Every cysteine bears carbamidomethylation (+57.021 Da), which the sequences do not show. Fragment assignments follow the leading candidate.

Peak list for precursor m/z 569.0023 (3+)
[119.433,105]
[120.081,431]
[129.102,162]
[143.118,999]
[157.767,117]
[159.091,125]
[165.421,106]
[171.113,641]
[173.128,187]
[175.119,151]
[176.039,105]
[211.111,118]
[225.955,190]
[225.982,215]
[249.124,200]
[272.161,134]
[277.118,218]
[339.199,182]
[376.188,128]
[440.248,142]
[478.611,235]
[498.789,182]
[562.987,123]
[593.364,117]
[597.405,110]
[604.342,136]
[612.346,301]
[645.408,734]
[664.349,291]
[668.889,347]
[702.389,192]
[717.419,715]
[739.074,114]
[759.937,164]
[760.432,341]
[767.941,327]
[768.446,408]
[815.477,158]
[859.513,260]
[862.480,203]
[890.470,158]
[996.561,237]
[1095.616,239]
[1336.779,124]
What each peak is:
mz,ion
175.119,y1 +R
645.408,y5
760.432,y6 +D
859.513,y7 +V
996.561,y8 +H
498.789,y8^2
1095.616,y9 +V
612.346,y10^2 +Q
1336.779,y11 +L
668.889,y11^2
717.419,y12^2 +P
478.611,y12^3
767.941,y13^2 +T
171.113,b2 +AV
272.161,b3 +T
143.118,a2
562.987,p-H2O^3
440.248,int(TPLQ)
120.081,immonium F
768.446,y13^2+i
Proposed peptide: AVTPLQVHVDPLFLR (probable)
Mods: none | Molecular formula: C80H129N21O20 | Intensity explained: 65%

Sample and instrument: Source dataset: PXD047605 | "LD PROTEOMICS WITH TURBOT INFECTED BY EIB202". Sample from Scophthalmus maximus. Conditions of this sample: material: liver lipid droplets; time: 48 hours post-injection; treatment: PBS injection (control). Proteins were cut into peptides with trypsin. Recorded with HCD fragmentation (instrument: Q Exactive HF).